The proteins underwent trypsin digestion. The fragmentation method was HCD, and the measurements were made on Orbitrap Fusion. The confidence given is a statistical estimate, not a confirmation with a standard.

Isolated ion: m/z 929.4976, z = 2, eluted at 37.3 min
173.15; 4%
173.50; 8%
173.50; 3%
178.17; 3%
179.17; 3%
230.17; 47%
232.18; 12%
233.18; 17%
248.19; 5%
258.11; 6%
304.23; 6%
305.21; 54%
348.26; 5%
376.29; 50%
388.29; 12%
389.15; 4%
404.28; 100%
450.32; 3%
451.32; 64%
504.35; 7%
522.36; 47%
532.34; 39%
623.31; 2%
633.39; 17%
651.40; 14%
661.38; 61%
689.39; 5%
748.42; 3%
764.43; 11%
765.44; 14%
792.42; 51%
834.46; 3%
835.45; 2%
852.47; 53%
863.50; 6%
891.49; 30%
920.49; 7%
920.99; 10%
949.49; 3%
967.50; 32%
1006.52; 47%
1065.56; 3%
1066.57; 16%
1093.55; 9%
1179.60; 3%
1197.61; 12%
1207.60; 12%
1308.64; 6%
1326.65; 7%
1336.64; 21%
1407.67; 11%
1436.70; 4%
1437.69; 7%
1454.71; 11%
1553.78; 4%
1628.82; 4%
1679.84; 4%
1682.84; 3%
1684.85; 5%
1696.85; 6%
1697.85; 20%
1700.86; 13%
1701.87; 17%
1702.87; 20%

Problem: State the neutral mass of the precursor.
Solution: Taking the proton mass 1.00728 off the m/z and then multiplying by 2 gives 1856.981 Da.

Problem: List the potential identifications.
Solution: {"(+304.21)-VQEMVDSNEAK(+304.21)": "firm"}

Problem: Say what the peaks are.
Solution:
* 258.11 = QE internal
* 305.21 = whole tag
* 376.29 = a1+
* 389.15 = QEM internal
* 404.28 = b1+
* 451.32 = y1+
* 504.35 = a2+
* 522.36 = y2+
* 532.34 = b2+
* 633.39 = a3+
* 651.40 = y3+
* 661.38 = b3+
* 748.42 = y4-NH3+
* 764.43 = a4+
* 765.44 = y4+
* 792.42 = b4+
* 834.46 = y5-H2O+
* 835.45 = y5-NH3+
* 852.47 = y5+
* 863.50 = a5+
* 891.49 = b5+
* 920.49 = precursor-H2O++
* 920.99 = precursor-NH3++
* 949.49 = y6-H2O+
* 967.50 = y6+
* 1006.52 = b6+
* 1065.56 = a7+
* 1066.57 = y7+
* 1093.55 = b7+
* 1179.60 = y8-H2O+
* 1197.61 = y8+
* 1207.60 = b8+
* 1308.64 = y9-H2O+
* 1326.65 = y9+
* 1336.64 = b9+
* 1407.67 = b10+
* 1436.70 = y10-H2O+
* 1437.69 = y10-NH3+
* 1454.71 = y10+